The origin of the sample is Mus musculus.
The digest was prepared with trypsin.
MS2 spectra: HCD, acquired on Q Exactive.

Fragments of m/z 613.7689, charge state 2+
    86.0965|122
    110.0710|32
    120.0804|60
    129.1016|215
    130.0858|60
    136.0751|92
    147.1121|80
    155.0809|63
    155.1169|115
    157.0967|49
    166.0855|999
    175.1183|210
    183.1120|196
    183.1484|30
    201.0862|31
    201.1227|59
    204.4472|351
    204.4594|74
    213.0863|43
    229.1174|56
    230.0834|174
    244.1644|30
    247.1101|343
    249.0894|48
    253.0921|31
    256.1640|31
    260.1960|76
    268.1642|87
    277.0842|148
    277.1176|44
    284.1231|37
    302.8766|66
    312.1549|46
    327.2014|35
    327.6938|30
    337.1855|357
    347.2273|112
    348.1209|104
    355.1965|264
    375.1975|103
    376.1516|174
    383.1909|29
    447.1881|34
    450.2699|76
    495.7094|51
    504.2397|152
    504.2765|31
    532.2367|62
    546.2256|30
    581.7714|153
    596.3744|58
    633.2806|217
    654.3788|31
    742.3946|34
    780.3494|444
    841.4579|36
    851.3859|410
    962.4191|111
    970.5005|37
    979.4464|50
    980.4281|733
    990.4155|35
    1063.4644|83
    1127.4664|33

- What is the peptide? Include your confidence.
  VM(ox)EAFEQ(deam)AER (prob. 0.99)

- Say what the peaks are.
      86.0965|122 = unassigned
    110.0710|32 = unassigned
    120.0804|60 = immonium F
    129.1016|215 = unassigned
    130.0858|60 = unassigned
    136.0751|92 = unassigned
    147.1121|80 = unassigned
    155.0809|63 = unassigned
    155.1169|115 = unassigned
    157.0967|49 = unassigned
    166.0855|999 = unassigned
    175.1183|210 = y1
    183.1120|196 = b2-CH4SO
    183.1484|30 = unassigned
    201.0862|31 = unassigned
    201.1227|59 = unassigned
    204.4472|351 = unassigned
    204.4594|74 = unassigned
    213.0863|43 = unassigned
    229.1174|56 = unassigned
    230.0834|174 = unassigned
    244.1644|30 = unassigned
    247.1101|343 = b2
    249.0894|48 = unassigned
    253.0921|31 = unassigned
    256.1640|31 = unassigned
    260.1960|76 = unassigned
    268.1642|87 = unassigned
    277.0842|148 = unassigned
    277.1176|44 = unassigned
    284.1231|37 = unassigned
    302.8766|66 = unassigned
    312.1549|46 = b3-CH4SO
    327.2014|35 = unassigned
    327.6938|30 = unassigned
    337.1855|357 = unassigned
    347.2273|112 = unassigned
    348.1209|104 = int M(ox)EA
    355.1965|264 = unassigned
    375.1975|103 = y3
    376.1516|174 = b3
    383.1909|29 = b4-CH4SO
    447.1881|34 = b4
    450.2699|76 = unassigned
    495.7094|51 = unassigned
    504.2397|152 = y4
    504.2765|31 = unassigned
    532.2367|62 = unassigned
    546.2256|30 = unassigned
    581.7714|153 = precursor-CH4SO²⁺
    596.3744|58 = unassigned
    633.2806|217 = y5
    654.3788|31 = unassigned
    742.3946|34 = unassigned
    780.3494|444 = y6
    841.4579|36 = unassigned
    851.3859|410 = y7
    962.4191|111 = y8-H2O
    970.5005|37 = unassigned
    979.4464|50 = unassigned
    980.4281|733 = y8
    990.4155|35 = unassigned
    1063.4644|83 = y9-CH4SO
    1127.4664|33 = y9

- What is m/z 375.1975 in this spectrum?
  m/z 375.1975 is labelled y3, which refers to the last 3 residues (AER), charge 1+.

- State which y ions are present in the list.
  y1, y3, y4, y5, y6, y7, y8 and y9.